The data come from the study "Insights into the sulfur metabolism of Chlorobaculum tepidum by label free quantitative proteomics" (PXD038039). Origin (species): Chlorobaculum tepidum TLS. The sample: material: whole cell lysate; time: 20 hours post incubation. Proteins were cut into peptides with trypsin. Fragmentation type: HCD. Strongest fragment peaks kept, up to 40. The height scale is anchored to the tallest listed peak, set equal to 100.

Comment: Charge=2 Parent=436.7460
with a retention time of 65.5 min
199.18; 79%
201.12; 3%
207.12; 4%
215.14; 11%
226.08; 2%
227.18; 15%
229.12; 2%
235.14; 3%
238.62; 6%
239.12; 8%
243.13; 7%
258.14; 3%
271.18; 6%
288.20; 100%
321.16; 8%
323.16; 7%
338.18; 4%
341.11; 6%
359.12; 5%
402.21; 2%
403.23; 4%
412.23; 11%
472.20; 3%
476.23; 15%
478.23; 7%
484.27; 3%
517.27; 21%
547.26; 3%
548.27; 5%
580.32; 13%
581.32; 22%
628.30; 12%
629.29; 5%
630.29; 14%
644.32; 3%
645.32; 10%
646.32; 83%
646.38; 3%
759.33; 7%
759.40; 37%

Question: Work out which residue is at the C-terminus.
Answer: R (arginine).

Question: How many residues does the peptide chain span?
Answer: 7 amino acid residues.

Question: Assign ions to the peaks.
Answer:
y(2) +IR 288.20
y(3) +D 403.23
y(4) +N 517.27
y(5) +E 646.32
y(6) +L 759.40
b(2) +LL 227.18
y(2)-17 271.18
y(5)-18 628.30
y(5)-17 629.29
a(2) 199.18
internal DI-28 201.12
internal LE-28 215.14
internal DI 229.12
internal LE 243.13
internal END-18 341.11
internal END 359.12
internal LEND 472.20

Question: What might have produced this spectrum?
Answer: LLENDIR
Estimated probability: 0.99
Close rivals: none found